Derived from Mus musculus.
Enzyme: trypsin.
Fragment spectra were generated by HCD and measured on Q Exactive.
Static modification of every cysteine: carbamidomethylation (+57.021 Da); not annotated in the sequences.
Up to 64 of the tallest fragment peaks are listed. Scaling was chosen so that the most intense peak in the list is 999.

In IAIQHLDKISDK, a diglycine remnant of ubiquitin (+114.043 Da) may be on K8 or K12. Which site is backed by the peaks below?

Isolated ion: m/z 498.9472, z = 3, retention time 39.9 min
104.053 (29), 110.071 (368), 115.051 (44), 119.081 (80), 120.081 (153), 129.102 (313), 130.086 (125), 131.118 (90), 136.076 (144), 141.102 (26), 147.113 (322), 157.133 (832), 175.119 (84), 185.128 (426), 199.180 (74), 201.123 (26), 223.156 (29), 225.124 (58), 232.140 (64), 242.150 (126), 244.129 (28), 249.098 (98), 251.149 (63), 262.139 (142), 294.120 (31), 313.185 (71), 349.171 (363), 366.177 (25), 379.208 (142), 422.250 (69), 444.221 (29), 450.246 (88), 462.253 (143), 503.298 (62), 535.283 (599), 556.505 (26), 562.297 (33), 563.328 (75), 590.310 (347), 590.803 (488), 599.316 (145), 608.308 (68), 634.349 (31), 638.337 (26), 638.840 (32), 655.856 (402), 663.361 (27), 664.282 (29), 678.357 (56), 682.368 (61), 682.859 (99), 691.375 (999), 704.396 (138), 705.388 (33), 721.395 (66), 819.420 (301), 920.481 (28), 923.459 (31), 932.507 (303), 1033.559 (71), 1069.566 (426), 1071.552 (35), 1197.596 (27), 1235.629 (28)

A modification at K8 accounts for y1 at 147.113, y3 at 349.171 and y4 at 462.253, whereas one at K12 does not. The modification sits at K8, so the peptide is IAIQHLDK[GG]ISDK.

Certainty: 0.99
Explained peaks: 147.11 (y1), 262.14 (y2), 349.17 (y3), 462.25 (y4), 704.40 (y5), 819.42 (y6), 932.51 (y7), 1069.57 (y8), 535.28 (y8 2+), 599.32 (y9 2+), 655.86 (y10 2+), 691.38 (y11 2+), 185.13 (b2), 563.33 (b5), 129.10 (y1-H2O), 130.09 (y1-NH3), 244.13 (y2-H2O), 590.31 (y9-H2O 2+), 590.80 (y9-NH3 2+), 682.37 (y11-H2O 2+), 682.86 (y11-NH3 2+), 157.13 (a2), 201.12 (int IS), 223.16 (int HL-CO), 242.15 (int IQ), 251.15 (int HL), 313.19 (int AIQ), 366.18 (int HLD), 379.21 (int IQH), 450.25 (int AIQH), 110.07 (imm. H)